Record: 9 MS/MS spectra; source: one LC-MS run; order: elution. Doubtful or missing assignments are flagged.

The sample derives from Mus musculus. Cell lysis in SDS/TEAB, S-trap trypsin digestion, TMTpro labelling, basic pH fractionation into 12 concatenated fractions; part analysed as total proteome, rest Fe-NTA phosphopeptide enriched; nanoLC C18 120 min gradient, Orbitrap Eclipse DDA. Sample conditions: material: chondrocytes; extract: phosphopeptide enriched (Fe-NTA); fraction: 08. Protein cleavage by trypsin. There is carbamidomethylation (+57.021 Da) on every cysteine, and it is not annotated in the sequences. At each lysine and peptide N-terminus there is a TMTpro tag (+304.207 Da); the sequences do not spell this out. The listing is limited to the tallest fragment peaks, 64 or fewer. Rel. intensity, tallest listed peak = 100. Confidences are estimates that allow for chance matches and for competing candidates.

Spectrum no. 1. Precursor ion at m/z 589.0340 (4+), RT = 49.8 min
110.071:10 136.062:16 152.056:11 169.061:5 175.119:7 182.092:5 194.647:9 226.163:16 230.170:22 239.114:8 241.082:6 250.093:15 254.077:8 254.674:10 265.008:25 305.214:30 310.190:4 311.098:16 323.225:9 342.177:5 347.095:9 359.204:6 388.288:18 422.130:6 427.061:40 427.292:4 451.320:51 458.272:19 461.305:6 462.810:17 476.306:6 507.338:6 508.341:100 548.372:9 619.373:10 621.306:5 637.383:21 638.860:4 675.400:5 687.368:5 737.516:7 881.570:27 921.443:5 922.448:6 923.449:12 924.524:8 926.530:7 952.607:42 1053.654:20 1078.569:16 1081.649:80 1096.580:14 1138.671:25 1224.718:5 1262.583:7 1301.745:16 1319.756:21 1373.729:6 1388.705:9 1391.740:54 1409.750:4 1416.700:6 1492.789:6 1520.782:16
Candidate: KGSAEGS(+79.97)S(+79.97)DEEGK - 99%
Chemical formula: C73[13C]21H158N18[15N]6O40P2 | Error: -0.0 ppm | Intensity explained: 44% | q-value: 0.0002 | Protein's organism: Mus musculus
Annotated peaks: y2 = 508.341, b5 = 1081.649, y1 = 451.320, b4 = 952.607, whole tag = 305.214, b3 = 881.570, b6 = 1138.671, y3 = 637.383, a5 = 1053.654, y1^2 = 226.163, y2^2 = 254.674, y3-18 = 619.373, b1 = 737.516, y3-18^2 = 310.190

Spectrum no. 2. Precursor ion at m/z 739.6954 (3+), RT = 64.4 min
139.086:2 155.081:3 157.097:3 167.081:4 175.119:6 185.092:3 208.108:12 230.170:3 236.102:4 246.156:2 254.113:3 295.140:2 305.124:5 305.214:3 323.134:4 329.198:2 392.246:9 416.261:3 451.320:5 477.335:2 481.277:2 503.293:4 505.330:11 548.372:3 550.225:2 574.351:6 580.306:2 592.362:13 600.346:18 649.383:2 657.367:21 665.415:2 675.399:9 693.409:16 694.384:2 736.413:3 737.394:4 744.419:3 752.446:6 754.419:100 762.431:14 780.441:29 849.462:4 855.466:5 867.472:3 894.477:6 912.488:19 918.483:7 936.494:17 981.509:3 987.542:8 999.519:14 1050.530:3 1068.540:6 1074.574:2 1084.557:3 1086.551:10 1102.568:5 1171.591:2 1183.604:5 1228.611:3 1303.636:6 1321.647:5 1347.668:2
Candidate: SLSTSSS(+79.97)PSSGTPGPSGLAR - 98%
Chemical formula: C82[13C]7H151N24[15N]2O37P | Error: -0.1 ppm | Intensity explained: 79% | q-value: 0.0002 | Protein's organism: Mus musculus
Annotated peaks: y8 = 754.419, b5 = 780.441, y7 = 657.367, y10 = 912.488, y6 = 600.346, b7-98 = 936.494, b4 = 693.409, b5-18 = 762.431, y11 = 999.519, b3 = 592.362, b2 = 505.330, y12 = 1086.551, b4-18 = 675.399, b1 = 392.246, y10-18 = 894.477, b3-18 = 574.351, y1 = 175.119, a5 = 752.446, y12-18 = 1068.540, y9 = 855.466, y13 = 1183.604, y8-17 = 737.394, int PS-18 = 167.081, y5 = 503.293, b6-18 = 849.462, whole tag = 305.214, y11-18 = 981.509, y4 = 416.261, y8-18 = 736.413, b6 = 867.472, int PG = 155.081, int PS = 185.092, int PS-28 = 157.097, a4 = 665.415, y2 = 246.156, a2 = 477.335

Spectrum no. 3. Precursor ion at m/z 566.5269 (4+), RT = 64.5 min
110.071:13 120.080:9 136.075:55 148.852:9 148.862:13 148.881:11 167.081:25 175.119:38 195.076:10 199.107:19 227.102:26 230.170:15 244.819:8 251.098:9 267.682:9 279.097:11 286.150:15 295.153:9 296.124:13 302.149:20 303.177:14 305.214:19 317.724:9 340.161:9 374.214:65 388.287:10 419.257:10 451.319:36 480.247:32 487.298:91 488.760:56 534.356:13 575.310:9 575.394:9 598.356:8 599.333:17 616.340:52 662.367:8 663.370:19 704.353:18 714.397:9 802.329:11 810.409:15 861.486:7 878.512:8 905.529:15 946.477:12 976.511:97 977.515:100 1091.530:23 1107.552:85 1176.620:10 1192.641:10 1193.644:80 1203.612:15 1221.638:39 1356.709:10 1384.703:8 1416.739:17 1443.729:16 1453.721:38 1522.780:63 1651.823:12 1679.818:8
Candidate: RRDEDMLYS(+79.97)PELAQR - 98%
Chemical formula: C86[13C]7H153N26[15N]2O33PS | Error: -0.2 ppm | Intensity explained: 51% | Protein's organism: Mus musculus
Annotated peaks: b5 13C = 977.515, b5 = 976.511, y4 = 487.298, b6 = 1107.552, y3 = 374.214, b5^2 = 488.760, immonium Y = 136.075, y5 = 616.340, y1 = 175.119, b5-17^2 = 480.247, int PE = 227.102, int PE-28 = 199.107, whole tag = 305.214, y2-17 = 286.150, b7-17 = 1203.612, y2 = 303.177, b3^3 = 244.819, b4 = 861.486

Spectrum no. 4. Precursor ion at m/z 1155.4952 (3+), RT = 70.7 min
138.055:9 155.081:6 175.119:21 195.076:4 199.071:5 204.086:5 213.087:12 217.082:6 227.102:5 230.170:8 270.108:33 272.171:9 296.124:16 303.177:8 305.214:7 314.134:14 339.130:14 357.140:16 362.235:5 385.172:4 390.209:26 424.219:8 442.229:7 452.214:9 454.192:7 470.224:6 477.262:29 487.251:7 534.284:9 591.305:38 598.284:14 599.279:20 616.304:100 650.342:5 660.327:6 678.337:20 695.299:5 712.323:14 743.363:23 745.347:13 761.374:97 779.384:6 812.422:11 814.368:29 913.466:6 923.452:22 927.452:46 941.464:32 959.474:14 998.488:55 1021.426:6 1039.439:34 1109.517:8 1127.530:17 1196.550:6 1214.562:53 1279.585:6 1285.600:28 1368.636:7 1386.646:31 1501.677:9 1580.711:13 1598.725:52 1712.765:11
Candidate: GDGGSTPT(+79.97)PGDSLQNPDTASEALS(+79.97)EPESQR - 65%; alternatively GDGGST(+79.97)PTPGDSLQNPDTASEALS(+79.97)EPESQR - 30%
These differ only in where the modification sits.
Protein's organism: Mus musculus
Annotated peaks under the best match: y5 = 616.304, b6-18 = 761.374, y9-98 = 998.488, y11-98 = 1214.562, y15-98 = 1598.725, y8-98 = 927.452, b4 = 591.305, b8-18 = 1039.439, int PGD = 270.108, y13-98 = 1386.646, b2 = 477.262, y7-98 = 814.368, y12-98 = 1285.600, y3 = 390.209, y1 = 175.119, b5 = 678.337, y5-17 = 599.279, y10-98 = 1127.530, int PDT-18 = 296.124, int PGDS = 357.140, b8-98 = 959.474, int PGDSLQ = 598.284, int PDT = 314.134, y6 = 745.347, int PD = 213.087, y16-98 = 1712.765, y14-98 = 1501.677, b3 = 534.284, y2 = 303.177, whole tag = 305.214, int DT = 217.082, int PGDSL = 470.224, b6 = 779.384, int PG = 155.081, b5-18 = 660.327, int EP = 227.102, a5 = 650.342, int DT-18 = 199.071, b1 = 362.235, int PDTA = 385.172

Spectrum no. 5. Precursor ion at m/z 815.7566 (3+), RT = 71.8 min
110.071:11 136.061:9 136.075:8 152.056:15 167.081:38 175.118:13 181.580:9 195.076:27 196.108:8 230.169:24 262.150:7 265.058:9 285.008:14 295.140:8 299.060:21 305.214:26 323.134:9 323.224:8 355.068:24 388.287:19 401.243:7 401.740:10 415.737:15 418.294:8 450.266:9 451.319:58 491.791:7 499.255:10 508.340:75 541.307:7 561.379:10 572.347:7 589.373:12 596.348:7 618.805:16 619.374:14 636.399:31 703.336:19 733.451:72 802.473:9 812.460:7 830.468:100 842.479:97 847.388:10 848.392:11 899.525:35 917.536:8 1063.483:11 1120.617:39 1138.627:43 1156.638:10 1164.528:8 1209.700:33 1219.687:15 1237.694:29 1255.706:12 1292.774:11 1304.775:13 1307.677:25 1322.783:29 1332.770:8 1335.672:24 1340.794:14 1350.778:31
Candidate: RGAPSS(+79.97)PAAGVLPS(+79.97)PQGK - 85%; alternatively RGAPS(+79.97)SPAAGVLPS(+79.97)PQGK - 10%
These differ only in where the modification sits.
Chemical formula: C88[13C]14H173N25[15N]4O35P2 | Error: +0.2 ppm | Intensity explained: 50% | Protein's organism: Mus musculus
Annotated peaks under the best match: b6-98 = 842.479, y2 = 508.340, y4 = 733.451, y1 = 451.319, b10-98 = 1138.627, y6-98 = 899.525, b12-98 = 1350.778, y3 = 636.399, b11-98 = 1237.694, whole tag = 305.214, a11 = 1307.677, b11 = 1335.672, b10^2 = 618.805, y3-17 = 619.374, b3 = 589.373, b14-17^2 = 848.392, y6^2 = 499.255, y5-98^2 = 401.740, a3 = 561.379, y6-98^2 = 450.266, int S(+79.97)P = 265.058, y5-98 = 802.473, b9-98^2 = 541.307, b3-17 = 572.347

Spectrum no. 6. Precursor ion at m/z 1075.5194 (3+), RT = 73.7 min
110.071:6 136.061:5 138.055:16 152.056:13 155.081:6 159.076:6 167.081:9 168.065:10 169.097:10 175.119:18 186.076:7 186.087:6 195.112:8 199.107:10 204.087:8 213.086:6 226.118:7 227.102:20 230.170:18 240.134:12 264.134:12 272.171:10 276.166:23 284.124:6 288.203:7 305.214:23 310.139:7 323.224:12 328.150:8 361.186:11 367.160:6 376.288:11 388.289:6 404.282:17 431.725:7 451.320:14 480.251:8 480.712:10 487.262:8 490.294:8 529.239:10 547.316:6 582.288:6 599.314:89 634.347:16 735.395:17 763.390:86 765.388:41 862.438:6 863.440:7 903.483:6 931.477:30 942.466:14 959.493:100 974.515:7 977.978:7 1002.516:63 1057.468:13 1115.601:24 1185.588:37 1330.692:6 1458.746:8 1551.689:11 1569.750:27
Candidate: GQGSEPAAITGGQVGPETPEPPPS(+79.97)PPETR - 99%
Chemical formula: C129[13C]7H216N35[15N]2O51P | Error: +0.1 ppm | Intensity explained: 76% | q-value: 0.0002 | Protein's organism: Mus musculus
Annotated peaks: y9-98 = 959.493, y5 = 599.314, b5 = 763.390, b8 = 1002.516, y7-98 = 765.388, y11-98 = 1185.588, b7 = 931.477, y15-98 = 1569.750, b9 = 1115.601, whole tag = 305.214, y2 = 276.166, int EP = 227.102, y1 = 175.119, a5 = 735.395, b4 = 634.347, y9 = 1057.468, int PAA = 240.134, y8^2 = 480.712, int PA = 169.097, y9^2 = 529.239, int TP = 199.107, b2 = 490.294, int PET = 328.150, y9-98^2 = 480.251, b13 = 1458.746, int PP = 195.112, y8-98^2 = 431.725, int PET-18 = 310.139, a8 = 974.515, y8-98 13C = 863.440, b12 = 1330.692, y8-98 = 862.438, int GP = 155.081, int QG = 186.087, int TG = 159.076, y5-17 = 582.288, a7 = 903.483, b3 = 547.316, int GPE = 284.124

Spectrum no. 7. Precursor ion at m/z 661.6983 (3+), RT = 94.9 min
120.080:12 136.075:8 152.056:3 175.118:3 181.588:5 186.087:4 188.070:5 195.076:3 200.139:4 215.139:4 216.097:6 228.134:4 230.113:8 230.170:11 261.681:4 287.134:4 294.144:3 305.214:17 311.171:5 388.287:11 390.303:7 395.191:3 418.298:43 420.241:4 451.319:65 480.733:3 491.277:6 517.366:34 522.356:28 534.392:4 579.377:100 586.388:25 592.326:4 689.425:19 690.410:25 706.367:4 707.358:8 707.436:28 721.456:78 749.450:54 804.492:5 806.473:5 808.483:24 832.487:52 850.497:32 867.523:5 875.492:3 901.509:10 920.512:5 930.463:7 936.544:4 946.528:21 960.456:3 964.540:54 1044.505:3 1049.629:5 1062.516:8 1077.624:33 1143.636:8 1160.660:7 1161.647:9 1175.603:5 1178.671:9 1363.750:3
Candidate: LVS(+79.97)YTNLTQGAK - 99%
Chemical formula: C73[13C]14H146N17[15N]4O28P | Error: -0.2 ppm | Intensity explained: 68% | Protein's organism: Mus musculus
Annotated peaks: y3 = 579.377, y1 = 451.319, b6-98 = 964.540, b4-98 = 749.450, b1 = 418.298, b2 = 517.366, b7-98 = 1077.624, b5-98 = 850.497, y2 = 522.356, y4 = 707.436, b3-98 = 586.388, y4-17 = 690.410, y5 = 808.483, y4-18 = 689.425, whole tag = 305.214, b8-98 = 1178.671, int TQ = 230.113, immonium Y = 136.075, b6 = 1062.516, b5-18 = 930.463, a1 = 390.303, int TN = 216.097, b7 = 1175.603, int TQG = 287.134, int NL = 228.134, int LT = 215.139, y2^2 = 261.681, int NL-28 = 200.139, int QG = 186.087, b6-18 = 1044.505, b10-98 = 1363.750

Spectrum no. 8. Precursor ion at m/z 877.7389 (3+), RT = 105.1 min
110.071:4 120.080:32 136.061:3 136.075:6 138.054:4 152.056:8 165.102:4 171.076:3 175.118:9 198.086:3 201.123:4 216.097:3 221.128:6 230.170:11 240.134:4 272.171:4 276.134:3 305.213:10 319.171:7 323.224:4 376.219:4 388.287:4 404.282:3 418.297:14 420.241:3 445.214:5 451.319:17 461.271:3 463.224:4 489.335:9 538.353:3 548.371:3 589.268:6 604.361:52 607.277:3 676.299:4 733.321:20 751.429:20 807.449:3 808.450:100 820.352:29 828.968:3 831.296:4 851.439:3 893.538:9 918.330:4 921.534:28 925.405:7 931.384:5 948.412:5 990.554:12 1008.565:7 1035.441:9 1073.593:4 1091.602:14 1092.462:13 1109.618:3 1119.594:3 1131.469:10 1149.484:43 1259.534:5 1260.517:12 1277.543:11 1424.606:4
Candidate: LADFGLSTFQGGSQSGS(+79.97)GSGSGSR - 45%; alternatively LADFGLSTFQGGSQSGSGS(+79.97)GSGSR - 40%; alternatively LADFGLSTFQGGSQSGSGSGS(+79.97)GSR - 15%
These differ only in where the modification sits.
Protein's organism: Mus musculus
Annotated peaks under the best match: b5 = 808.450, b3 = 604.361, y14-98 = 1149.484, immonium F = 120.080, y10-98 = 820.352, b6 = 921.534, y9-98 = 733.321, b4 = 751.429, b1 = 418.297, b8-18 = 1091.602, y13-98 = 1092.462, b7-18 = 990.554, y15-98 = 1277.543, whole tag = 305.213, y12-98 = 1035.441, y1 = 175.118, a6 = 893.538, b2 = 489.335, b7 = 1008.565, y3 = 319.171, y7-18 = 589.268, y11-98 = 948.412, y5-18 = 445.214, y16-98 = 1424.606, int LS = 201.123, y8-98 = 676.299, y5 = 463.224, y9 = 831.296, y10 = 918.330, int FQ = 276.134, b8 = 1109.618, y7 = 607.277, int SQ-18 = 198.086, int SQ = 216.097

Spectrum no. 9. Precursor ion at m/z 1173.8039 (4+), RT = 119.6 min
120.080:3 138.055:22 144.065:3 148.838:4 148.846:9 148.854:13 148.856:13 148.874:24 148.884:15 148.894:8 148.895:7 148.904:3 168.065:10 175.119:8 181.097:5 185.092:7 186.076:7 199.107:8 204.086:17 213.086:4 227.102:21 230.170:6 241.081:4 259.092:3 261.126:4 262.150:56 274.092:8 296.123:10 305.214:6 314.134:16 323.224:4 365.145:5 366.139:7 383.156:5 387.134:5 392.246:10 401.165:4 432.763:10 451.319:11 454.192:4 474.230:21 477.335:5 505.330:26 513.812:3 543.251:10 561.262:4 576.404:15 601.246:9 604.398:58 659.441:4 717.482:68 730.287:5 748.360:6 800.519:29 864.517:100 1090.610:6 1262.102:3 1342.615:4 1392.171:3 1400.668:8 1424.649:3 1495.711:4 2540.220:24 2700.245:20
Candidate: SLVLM(+15.99)PESSAEETTVCPETQLSFLEPLDLNREDS(+79.97)PDSR - 90%
Chemical formula: C189[13C]7H317N48[15N]2O76PS2 | Error: +0.7 ppm | Intensity explained: 69% | Protein's organism: Mus musculus
Annotated peaks: b5 = 864.517, b4 = 717.482, b3 = 604.398, y2 = 262.150, b5-64 = 800.519, b2 = 505.330, y22-98 = 2540.220, y4 = 474.230, int PE = 227.102, y23-98 = 2700.245, int PES = 314.134, a3 = 576.404, b1 = 392.246, y5-98 = 543.251, int PES-18 = 296.123, int PESSAE = 601.246, y1 = 175.119, int PE-28 = 199.107, int PD-28 = 185.092, whole tag = 305.214, b7 = 1090.610, y13-98^2 = 748.360, a2 = 477.335, int CPE = 387.134, int EE-18 = 241.081, int PESS = 401.165, int LM(+15.99) = 261.126, y13-98 = 1495.711, int PD = 213.086, int EE = 259.092, immonium F = 120.080